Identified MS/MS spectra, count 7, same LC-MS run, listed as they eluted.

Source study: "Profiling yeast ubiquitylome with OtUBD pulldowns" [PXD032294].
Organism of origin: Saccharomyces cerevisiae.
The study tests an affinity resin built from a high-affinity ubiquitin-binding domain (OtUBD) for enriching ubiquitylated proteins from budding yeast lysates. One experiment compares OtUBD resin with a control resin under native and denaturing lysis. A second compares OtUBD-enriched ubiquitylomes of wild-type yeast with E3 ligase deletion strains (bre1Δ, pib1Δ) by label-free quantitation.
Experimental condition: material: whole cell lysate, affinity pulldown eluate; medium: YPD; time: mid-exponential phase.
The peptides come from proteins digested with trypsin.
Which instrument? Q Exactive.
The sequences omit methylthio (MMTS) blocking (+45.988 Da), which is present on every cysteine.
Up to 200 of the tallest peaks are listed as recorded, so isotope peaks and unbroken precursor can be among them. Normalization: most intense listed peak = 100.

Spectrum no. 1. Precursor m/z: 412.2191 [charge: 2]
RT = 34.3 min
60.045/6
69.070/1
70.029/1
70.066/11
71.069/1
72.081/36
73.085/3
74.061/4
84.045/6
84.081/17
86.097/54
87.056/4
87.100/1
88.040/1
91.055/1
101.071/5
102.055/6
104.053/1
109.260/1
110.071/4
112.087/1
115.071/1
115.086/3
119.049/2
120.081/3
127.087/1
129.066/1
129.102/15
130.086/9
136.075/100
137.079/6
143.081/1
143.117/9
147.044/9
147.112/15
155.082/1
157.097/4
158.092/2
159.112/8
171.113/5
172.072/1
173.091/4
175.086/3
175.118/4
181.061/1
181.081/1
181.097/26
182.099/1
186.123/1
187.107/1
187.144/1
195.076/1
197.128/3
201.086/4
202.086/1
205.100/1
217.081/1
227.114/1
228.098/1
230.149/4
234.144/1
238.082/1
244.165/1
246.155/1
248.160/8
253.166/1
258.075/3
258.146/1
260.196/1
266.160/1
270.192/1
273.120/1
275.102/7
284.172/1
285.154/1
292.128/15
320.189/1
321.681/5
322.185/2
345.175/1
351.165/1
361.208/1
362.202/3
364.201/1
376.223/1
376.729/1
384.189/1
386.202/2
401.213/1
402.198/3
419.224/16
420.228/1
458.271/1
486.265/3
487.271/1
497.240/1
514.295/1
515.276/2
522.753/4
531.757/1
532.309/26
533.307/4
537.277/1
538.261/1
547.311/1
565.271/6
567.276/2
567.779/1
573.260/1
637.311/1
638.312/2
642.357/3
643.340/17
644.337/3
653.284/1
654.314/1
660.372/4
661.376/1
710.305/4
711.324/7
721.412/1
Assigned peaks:
  147.112 y1 +K
  248.160 y2 +T
  362.202 y3 +N
  419.224 y4 +G
  532.309 y5 +I
  660.372 y6 +Q
  292.128 b2 +YQ
  129.102 y1-H2O
  130.086 y1-NH3
  230.149 y2-H2O
  345.175 y3-NH3
  401.213 y4-H2O
  402.198 y4-NH3
  514.295 y5-H2O
  515.276 y5-NH3
  258.146 y5-NH3 2+
  642.357 y6-H2O
  643.340 y6-NH3
  321.681 y6-H2O 2+
  275.102 b2-NH3
  143.117 int IG-CO
  171.113 int IG
  172.072 int GN
  273.120 int GNT
  285.154 int IGN
  386.202 int IGNT
  74.061 immonium T
  84.045 immonium Q-NH3
  84.081 immonium K-NH3
  86.097 immonium L/I
  87.056 immonium N
  101.071 immonium Q
  136.075 immonium Y
  87.100 immonium L/I M+1
  137.079 immonium Y M+1
  322.185 y6-H2O 2+ M+1
  420.228 y4 M+1
  533.307 y5 M+1
  644.337 y6-NH3 M+1
  661.376 y6 M+1
Interpretation: YQIGNTK - near certain, 99%
Modifications: none
Backbone bonds with an ion: 6 of 6

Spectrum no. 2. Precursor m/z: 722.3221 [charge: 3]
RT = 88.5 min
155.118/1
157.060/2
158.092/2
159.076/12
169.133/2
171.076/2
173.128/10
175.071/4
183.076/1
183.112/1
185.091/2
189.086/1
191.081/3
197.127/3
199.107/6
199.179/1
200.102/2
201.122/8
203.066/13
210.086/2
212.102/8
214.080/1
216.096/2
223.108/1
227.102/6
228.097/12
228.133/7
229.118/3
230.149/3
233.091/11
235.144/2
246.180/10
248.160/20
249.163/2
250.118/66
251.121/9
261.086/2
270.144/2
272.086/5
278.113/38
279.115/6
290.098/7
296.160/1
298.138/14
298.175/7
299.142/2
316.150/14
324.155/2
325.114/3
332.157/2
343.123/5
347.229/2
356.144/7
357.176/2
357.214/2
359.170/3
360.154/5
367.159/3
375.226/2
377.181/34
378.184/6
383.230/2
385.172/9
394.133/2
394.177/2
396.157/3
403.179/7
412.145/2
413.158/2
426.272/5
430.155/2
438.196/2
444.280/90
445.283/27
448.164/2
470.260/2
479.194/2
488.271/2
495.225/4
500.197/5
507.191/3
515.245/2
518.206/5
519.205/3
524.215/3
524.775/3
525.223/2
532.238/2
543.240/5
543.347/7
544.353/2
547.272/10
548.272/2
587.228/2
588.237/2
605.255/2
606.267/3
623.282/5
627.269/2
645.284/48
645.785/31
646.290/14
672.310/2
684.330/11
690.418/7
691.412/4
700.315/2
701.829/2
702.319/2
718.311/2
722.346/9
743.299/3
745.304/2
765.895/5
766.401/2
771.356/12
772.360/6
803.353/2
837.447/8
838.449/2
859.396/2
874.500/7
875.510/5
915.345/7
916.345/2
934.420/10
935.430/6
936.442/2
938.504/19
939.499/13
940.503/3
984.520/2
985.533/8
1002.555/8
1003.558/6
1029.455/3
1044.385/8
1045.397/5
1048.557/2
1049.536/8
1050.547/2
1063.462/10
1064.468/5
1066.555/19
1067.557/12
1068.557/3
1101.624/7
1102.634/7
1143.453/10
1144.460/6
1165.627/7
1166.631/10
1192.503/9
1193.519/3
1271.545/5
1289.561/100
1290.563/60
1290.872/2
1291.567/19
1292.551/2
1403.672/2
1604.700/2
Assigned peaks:
  246.180 y2 +VK
  375.226 y3 +E
  547.272 y5 +GD
  684.330 y6 +H
  771.356 y7 +S
  934.420 y8 +Y
  1063.462 y9 +E
  532.238 y9 2+
  1192.503 y10 +E
  1289.561 y11 +P
  645.284 y11 2+
  701.829 y12 2+ +I
  1604.700 y14 +DS
  859.396 y15 2+ +L
  159.076 b2 +GT
  448.164 b5 +SDS
  357.214 y3-H2O
  377.181 y7-H2O 2+
  588.237 y10-NH3 2+
  1271.545 y11-H2O
  228.097 b3-H2O
  343.123 b4-H2O
  430.155 b5-H2O
  543.240 b6-H2O
  745.304 b8-H2O
  272.086 int SDS-H2O
  290.098 int SDS
  298.138 int DSL-H2O
  298.175 int SIP
  316.150 int DSL
  356.144 int PEE
  403.179 int SDSL
  519.205 int PEEY
  743.299 int PEEYSH
  299.142 int DSL-H2O M+1
  548.272 y5 M+1
  645.785 y11 2+ M+1
  646.290 y11 2+ M+2
  772.360 y7 M+1
  935.430 y8 M+1
  1064.468 y9 M+1
  1290.563 y11 M+1
  1291.567 y11 M+2
Interpretation: GTSDSLDSIPEEYSHGDEVK - near certain, 99%
Modifications: none
Backbone bonds with an ion: 13 of 19
Likely also present: NYVQTM[Oxidation]FVPVTK (2+, m/z 721.87): y2 248.160, b2 278.113, y3 347.229, y4 444.280, y5 543.347, y6 690.418, y7 837.447, y8 938.504, y9 1066.555, y10 1165.627

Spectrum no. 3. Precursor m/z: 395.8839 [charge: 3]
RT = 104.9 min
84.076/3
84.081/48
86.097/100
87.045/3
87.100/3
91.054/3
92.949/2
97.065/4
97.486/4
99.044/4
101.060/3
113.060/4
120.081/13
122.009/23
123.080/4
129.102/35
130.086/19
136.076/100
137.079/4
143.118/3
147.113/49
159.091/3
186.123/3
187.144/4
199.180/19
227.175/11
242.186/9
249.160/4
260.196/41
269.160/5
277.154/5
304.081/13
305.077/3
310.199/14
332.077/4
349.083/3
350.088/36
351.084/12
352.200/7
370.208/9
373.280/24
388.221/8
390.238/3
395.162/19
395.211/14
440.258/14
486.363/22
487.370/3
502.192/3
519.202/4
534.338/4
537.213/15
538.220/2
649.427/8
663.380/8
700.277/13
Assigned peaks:
  147.113 y1 +K
  260.196 y2 +L
  373.280 y3 +I
  187.144 y3 2+
  486.363 y4 +L
  649.427 y5 +Y
  186.123 b2 +KG
  388.221 b4 +TT
  537.213 b5 +C
  700.277 b6 +Y
  129.102 y1-H2O
  130.086 y1-NH3
  242.186 y2-H2O
  269.160 b3-H2O
  370.208 b4-H2O
  519.202 b5-H2O
  199.180 int LI-CO
  227.175 int LI
  249.160 int YL-CO
  277.154 int YL
  390.238 int YLI
  84.081 immonium K-NH3
  86.097 immonium L/I
  136.076 immonium Y
  87.100 immonium L/I M+1
  137.079 immonium Y M+1
  487.370 y4 M+1
  538.220 b5 M+1
Interpretation: KGTTCYLILK - near certain, 99%
Modifications: only the fixed ones
Backbone bonds with an ion: 7 of 9

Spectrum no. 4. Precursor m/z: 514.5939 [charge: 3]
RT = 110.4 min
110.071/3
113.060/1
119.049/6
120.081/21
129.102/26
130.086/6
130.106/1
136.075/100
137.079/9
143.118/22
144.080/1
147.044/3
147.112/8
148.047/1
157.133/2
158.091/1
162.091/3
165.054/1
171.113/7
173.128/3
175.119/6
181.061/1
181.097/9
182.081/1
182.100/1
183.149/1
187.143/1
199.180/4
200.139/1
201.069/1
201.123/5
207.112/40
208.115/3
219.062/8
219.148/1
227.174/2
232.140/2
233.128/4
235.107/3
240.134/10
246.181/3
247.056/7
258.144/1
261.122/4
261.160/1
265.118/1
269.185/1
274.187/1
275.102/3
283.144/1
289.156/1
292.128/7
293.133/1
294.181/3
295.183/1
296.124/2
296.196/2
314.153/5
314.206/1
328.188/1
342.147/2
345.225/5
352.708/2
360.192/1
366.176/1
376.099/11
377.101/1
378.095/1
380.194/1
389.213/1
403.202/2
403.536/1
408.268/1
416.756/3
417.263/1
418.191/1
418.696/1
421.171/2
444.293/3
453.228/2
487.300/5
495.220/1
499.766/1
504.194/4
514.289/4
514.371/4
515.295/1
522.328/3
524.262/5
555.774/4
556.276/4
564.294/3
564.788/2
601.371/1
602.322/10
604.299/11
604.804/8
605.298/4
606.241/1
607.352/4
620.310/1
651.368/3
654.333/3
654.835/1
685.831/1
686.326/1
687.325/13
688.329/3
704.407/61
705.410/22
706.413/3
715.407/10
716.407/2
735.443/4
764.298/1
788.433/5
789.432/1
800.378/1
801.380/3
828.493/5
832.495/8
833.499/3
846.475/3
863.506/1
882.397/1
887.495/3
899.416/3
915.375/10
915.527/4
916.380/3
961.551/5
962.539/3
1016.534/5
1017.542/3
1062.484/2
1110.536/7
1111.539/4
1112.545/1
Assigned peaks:
  147.112 y1 +K
  246.181 y2 +V
  522.328 y4 +LY
  651.368 y5 +E
  788.433 y6 +H
  887.495 y7 +V
  1016.534 y8 +E
  654.333 y10 2+ +YQ
  235.107 b2 +SF
  129.102 y1-H2O
  130.086 y1-NH3
  499.766 y8-H2O 2+
  207.112 a2
  366.176 int EVH
  380.194 int HEL
  421.171 int YQE
  495.220 int EVHE
  110.071 immonium H
  120.081 immonium F
  136.075 immonium Y
  130.106 y1-H2O M+1
  137.079 immonium Y M+1
  208.115 a2 M+1
  654.835 y10 2+ M+1
  789.432 y6 M+1
  1017.542 y8 M+1
Interpretation: SFYQEVHELYVK - near certain, 98%
Modifications: none
Backbone bonds with an ion: 8 of 11

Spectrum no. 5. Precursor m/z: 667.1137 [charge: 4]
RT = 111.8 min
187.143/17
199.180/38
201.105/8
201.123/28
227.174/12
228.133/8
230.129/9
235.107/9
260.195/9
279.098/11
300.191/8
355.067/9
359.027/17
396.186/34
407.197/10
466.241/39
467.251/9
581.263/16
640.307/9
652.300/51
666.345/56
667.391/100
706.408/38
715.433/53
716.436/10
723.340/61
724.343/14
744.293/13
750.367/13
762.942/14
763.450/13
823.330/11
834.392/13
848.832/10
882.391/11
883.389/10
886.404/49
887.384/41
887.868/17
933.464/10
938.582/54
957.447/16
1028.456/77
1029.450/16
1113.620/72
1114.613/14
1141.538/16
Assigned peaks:
  715.433 y6
  1113.620 y10
  706.408 y13 2+ +GIK
  762.942 y14 2+ +L
  750.367 b6
  1028.456 b8 +YD
  1141.538 b9 +I
  716.436 y6 M+1
  1029.450 b8 M+1
Interpretation: VKETEYYDILGIKPEATPTEIKK - very likely, 90%
Modifications: none
Backbone bonds with an ion: 6 of 22

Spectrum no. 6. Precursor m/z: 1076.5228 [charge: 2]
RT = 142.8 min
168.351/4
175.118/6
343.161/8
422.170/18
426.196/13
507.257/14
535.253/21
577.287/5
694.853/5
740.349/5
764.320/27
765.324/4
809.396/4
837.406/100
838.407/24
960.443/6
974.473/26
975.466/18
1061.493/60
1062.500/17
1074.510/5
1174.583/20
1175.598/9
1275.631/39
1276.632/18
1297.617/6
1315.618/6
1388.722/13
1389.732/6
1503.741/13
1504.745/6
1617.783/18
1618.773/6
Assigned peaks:
  175.118 y1 +R
  577.287 y5
  740.349 y6 +Y
  837.406 y7 +P
  974.473 y8 +H
  1061.493 y9 +S
  1174.583 y10 +I
  1275.631 y11 +T
  1388.722 y12 +L
  694.853 y12 2+
  1503.741 y13 +D
  1617.783 y14 +N
  809.396 y14 2+
  422.170 b3 +[Gln->pyro-Glu]-QFY
  535.253 b4 +I
  764.320 b6 +ND
  1315.618 b11
  960.443 b8-H2O
  1074.510 b9-NH3
  1297.617 b11-H2O
  507.257 a4
  343.161 int IND
  765.324 b6 M+1
  838.407 y7 M+1
  1062.500 y9 M+1
  1276.632 y11 M+1
  1389.732 y12 M+1
  1504.745 y13 M+1
  1618.773 y14 M+1
Interpretation: [Gln->pyro-Glu]-QFYINDLTISHPYATTER - near certain, 99%
Modifications: cyclisation to pyroglutamate on the N-terminus
Backbone bonds with an ion: 12 of 17

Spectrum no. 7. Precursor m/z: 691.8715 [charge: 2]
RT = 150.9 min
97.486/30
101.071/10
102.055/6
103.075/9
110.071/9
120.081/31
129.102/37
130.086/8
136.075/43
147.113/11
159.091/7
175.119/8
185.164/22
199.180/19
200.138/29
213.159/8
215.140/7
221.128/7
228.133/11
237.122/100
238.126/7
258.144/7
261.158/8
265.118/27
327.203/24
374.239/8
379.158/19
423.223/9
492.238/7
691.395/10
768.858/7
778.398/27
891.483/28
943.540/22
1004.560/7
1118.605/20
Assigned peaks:
  147.113 y1 +K
  423.223 y3 +FE
  778.398 y6 +NQI
  891.483 y7 +L
  1004.560 y8 +L
  1118.605 y9 +N
  265.118 b2 +TY
  379.158 b3 +N
  492.238 b4 +L
  129.102 y1-H2O
  130.086 y1-NH3
  258.144 y2-H2O
  237.122 a2
  200.138 int NL-CO
  228.133 int NL
  261.158 int IF
  101.071 immonium Q
  102.055 immonium E
  120.081 immonium F
  136.075 immonium Y
  238.126 a2 M+1
Interpretation: TYNLLNQIFEK - near certain, 99%
Modifications: none
Backbone bonds with an ion: 6 of 10